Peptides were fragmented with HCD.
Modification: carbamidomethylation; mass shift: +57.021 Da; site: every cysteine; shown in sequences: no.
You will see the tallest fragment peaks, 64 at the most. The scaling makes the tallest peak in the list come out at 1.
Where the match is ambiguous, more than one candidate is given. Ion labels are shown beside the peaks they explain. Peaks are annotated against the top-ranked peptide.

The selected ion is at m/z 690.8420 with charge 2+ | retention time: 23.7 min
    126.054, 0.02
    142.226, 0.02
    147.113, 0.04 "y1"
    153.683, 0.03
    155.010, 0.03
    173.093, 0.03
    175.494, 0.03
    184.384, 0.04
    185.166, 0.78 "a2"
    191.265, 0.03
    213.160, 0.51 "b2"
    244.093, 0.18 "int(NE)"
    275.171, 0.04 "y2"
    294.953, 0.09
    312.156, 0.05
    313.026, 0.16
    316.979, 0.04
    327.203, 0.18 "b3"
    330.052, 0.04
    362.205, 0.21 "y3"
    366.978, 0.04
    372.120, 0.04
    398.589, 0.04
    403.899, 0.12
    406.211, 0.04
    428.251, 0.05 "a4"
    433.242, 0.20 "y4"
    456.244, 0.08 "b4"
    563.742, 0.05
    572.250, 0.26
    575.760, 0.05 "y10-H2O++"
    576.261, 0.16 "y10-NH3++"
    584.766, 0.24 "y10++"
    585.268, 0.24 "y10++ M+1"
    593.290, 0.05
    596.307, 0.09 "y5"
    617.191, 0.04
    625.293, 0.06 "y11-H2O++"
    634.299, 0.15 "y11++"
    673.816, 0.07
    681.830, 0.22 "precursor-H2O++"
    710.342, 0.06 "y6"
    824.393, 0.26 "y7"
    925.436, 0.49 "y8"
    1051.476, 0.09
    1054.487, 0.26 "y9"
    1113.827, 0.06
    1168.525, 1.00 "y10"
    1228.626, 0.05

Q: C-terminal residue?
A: It is lysine (K).

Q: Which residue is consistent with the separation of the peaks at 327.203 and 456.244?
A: The two peaks differ by 129.041; this matches glutamate (E), residue mass 129.043.

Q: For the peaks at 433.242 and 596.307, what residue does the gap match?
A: Here the gap is 163.065, a match for tyrosine (Y) with its residue mass of 163.063.

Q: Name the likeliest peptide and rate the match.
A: IVNETNNYASQK [high, 99%]

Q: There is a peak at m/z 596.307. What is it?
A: The peak at m/z 596.307 is y5: the last 5 residues (YASQK), charge 1+.

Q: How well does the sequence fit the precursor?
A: Since the calculated m/z is 690.8413, the error works out to +1.0 ppm.